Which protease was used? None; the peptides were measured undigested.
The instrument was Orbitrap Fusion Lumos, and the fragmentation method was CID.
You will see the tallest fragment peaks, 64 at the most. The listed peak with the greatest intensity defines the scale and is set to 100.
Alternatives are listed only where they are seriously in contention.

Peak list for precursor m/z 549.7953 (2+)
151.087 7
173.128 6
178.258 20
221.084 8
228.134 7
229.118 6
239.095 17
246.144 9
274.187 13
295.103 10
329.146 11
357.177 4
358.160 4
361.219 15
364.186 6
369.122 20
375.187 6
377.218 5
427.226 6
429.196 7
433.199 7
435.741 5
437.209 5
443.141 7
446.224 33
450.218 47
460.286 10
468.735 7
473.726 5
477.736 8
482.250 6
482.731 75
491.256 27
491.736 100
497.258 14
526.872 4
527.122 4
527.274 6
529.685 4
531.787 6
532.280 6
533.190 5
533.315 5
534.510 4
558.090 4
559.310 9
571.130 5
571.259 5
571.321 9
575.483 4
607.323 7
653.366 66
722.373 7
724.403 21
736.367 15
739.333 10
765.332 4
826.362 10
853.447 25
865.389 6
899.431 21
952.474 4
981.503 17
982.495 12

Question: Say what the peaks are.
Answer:
m/z 246.144: y2 +QV
m/z 375.187: y3 +E
m/z 446.224: y4 +A
m/z 559.310: y5 +I
m/z 722.373: y6 +Y
m/z 377.218: b3 +KTF
m/z 653.366: b5 +YI
m/z 724.403: b6 +A
m/z 853.447: b7 +E
m/z 427.226: b7^2
m/z 981.503: b8 +Q
m/z 491.256: b8^2
m/z 228.134: y2-18
m/z 229.118: y2-17
m/z 357.177: y3-18
m/z 358.160: y3-17
m/z 429.196: y4-17
m/z 952.474: y8-18
m/z 482.250: b8-18^2
m/z 329.146: int AEQ

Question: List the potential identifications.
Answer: KTFYIAEQV
Estimated probability: 0.99
Probably mixed in: SLYEM[Oxidation]VSRV, 2+, precursor 550.28. Ions: y2 274.187, y3 361.219, b3 364.186, y4 460.286, y5 607.323, y6 736.367, b6 739.333, b7 826.362, y7 899.431